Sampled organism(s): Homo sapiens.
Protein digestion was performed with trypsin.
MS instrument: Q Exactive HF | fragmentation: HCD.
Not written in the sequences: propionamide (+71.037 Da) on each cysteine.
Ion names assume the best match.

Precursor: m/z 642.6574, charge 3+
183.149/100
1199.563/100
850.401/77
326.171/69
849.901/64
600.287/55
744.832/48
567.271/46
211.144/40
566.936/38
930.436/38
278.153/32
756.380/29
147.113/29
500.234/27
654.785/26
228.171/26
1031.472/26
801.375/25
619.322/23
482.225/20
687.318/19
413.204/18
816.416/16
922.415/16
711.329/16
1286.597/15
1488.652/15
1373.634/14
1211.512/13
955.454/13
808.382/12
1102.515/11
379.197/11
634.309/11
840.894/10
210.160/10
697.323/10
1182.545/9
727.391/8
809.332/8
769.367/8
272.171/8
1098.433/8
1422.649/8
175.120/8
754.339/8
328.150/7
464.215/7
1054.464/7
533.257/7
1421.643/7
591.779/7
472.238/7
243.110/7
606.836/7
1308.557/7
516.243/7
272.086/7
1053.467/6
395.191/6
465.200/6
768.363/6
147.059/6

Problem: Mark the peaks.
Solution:
* 147.113 = y1
* 278.153 = y2
* 619.322 = y5
* 756.380 = y6
* 930.436 = y7
* 1031.472 = y8
* 516.243 = y8++
* 1102.515 = y9
* 1199.563 = y10
* 600.287 = y10++
* 1286.597 = y11
* 1373.634 = y12
* 687.318 = y12++
* 1488.652 = y13
* 744.832 = y13++
* 801.375 = y14++
* 849.901 = y15++
* 566.936 = y15+++
* 228.171 = b2
* 727.391 = b7
* 768.363 = b14++
* 1182.545 = y10-NH3
* 591.779 = y10-NH3++
* 840.894 = y15-H2O++
* 210.160 = b2-H2O
* 211.144 = b2-NH3
* 326.171 = internal PLD
* 413.204 = internal PLDS
* 500.234 = internal PLDSS
* 567.271 = y15+++ isotope
* 850.401 = y15++ isotope

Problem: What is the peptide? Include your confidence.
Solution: KVPLDSSPATCHNNIMK [confident, 99%]